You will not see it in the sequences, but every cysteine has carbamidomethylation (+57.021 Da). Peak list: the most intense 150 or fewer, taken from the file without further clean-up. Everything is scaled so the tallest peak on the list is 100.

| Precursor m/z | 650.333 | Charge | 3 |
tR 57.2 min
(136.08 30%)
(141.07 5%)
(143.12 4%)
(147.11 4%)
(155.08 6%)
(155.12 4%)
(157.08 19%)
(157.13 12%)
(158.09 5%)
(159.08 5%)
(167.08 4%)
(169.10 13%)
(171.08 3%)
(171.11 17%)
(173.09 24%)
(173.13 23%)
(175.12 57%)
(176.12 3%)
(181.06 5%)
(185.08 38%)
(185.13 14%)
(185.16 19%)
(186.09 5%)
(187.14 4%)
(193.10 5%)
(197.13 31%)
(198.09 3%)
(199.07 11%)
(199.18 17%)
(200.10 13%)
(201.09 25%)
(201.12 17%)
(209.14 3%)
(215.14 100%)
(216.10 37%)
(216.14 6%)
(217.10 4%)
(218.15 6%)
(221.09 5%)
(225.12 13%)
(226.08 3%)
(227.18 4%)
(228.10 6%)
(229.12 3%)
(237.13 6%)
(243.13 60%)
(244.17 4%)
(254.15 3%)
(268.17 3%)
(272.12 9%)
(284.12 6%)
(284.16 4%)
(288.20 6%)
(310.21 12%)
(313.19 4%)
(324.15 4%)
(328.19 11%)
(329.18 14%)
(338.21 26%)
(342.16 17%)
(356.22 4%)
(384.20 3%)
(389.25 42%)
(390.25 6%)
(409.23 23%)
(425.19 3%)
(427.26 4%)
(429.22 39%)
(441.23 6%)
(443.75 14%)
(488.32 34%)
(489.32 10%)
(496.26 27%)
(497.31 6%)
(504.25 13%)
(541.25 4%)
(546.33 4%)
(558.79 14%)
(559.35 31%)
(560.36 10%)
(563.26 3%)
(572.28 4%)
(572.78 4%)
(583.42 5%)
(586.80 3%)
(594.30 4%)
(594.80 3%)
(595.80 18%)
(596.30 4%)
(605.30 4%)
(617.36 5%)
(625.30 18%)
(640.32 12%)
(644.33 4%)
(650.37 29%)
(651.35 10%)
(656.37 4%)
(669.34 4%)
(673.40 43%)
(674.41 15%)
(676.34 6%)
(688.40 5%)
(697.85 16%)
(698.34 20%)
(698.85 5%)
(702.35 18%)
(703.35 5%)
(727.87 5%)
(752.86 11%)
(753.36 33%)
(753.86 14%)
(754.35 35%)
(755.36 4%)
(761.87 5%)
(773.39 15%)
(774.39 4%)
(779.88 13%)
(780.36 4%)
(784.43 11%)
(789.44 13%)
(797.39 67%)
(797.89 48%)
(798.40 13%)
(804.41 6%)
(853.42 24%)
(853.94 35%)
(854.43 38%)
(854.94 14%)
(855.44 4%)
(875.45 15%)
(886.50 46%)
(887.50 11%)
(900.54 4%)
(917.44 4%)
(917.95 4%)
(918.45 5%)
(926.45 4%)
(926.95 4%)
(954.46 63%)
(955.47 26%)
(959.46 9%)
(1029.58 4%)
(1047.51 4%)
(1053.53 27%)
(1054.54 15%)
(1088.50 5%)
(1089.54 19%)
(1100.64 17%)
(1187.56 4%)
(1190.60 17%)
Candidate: ELIAQGFHVTVEESPHR
P(correct): 0.99
Mods: none | Chemical formula: C86H133N25O27 | Calculated mass: 1947.9803 Da | Explained intensity: 44% | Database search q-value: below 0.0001 | Source protein: Saccharopine dehydrogenase [NAD(+), L-lysine-forming] (Pden_2709, A1B5J9) | Protein positions: 26-42
Explained peaks:
- 158.09: y1-NH3+
- 175.12: y1+
- 176.12: y1+ isotope
- 215.14: a2+
- 216.14: a2+ isotope
- 225.12: b2-H2O+
- 243.13: b2+
- 313.19: int(IAQ)
- 338.21: b3-H2O+
- 342.16: int(GFH)
- 356.22: b3+
- 384.20: int(FHV)
- 409.23: y3+
- 441.23: int(GFHV)
- 496.26: y4+
- 586.80: y10-H2O++
- 595.80: y10++
- 596.30: y10++ isotope
- 625.30: y5+
- 644.33: precursor-H2O+++
- 669.34: y11++
- 697.85: y12++
- 698.34: y12++ isotope
- 698.85: y12++ 2nd isotope
- 752.86: y13-H2O++
- 753.36: y13-NH3++
- 753.86: y13-NH3++ isotope
- 754.35: y6+
- 755.36: y6+ isotope
- 761.87: y13++
- 797.39: y14++
- 797.89: y14++ isotope
- 798.40: y14++ 2nd isotope
- 853.42: y7+
- 853.94: y15++
- 854.43: y15++ isotope
- 854.94: y15++ 2nd isotope
- 855.44: y15++ 3rd isotope
- 954.46: y8+
- 955.47: y8+ isotope
- 1053.53: y9+
- 1190.60: y10+

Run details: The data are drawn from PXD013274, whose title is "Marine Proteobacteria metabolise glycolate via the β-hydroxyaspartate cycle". Sampled organism(s): Paracoccus denitrificans PD1222. Conditions of this sample: strain: PD1222; material: cells; time: mid-exponential phase; extract: SDS lysate, tryptic peptides (SP3). Protein digestion was performed with trypsin. Tandem mass spectra were obtained on Q Exactive.